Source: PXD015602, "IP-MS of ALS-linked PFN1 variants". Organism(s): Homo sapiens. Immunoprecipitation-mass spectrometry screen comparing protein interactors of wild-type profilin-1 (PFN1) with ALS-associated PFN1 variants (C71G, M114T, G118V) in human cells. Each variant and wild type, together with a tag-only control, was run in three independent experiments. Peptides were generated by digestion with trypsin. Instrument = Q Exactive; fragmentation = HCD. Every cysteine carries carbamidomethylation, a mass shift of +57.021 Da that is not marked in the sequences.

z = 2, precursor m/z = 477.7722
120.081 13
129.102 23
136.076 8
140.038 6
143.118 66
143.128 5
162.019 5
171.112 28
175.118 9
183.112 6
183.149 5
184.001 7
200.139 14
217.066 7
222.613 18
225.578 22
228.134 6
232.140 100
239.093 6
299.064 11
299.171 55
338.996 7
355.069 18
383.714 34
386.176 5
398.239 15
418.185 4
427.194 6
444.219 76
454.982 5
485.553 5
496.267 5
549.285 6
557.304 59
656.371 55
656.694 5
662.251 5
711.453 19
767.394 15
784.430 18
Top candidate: GIQVLPDGR, 0.99
Modified residues: none
Elemental formula: C41H71N13O13
Theoretical neutral mass: 953.5294 Da
Precursor error: +0.4 ppm
Share of listed intensity explained: 71%
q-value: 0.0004
Taxon: Homo sapiens
Measured neutral mass: 953.530 Da
Residues whose order the peaks leave open: G1-I2, P6-D7
Peaks accounted for:
a2+: 143.118
b2+: 171.112
y1+: 175.118
QV-CO internal: 200.139
y4++: 222.613
QV internal: 228.134
y2+: 232.140
b3+: 299.171
y7-H2O++: 383.714
b4+: 398.239
y4-NH3+: 427.194
y4+: 444.219
y5+: 557.304
y6+: 656.371
y7+: 784.430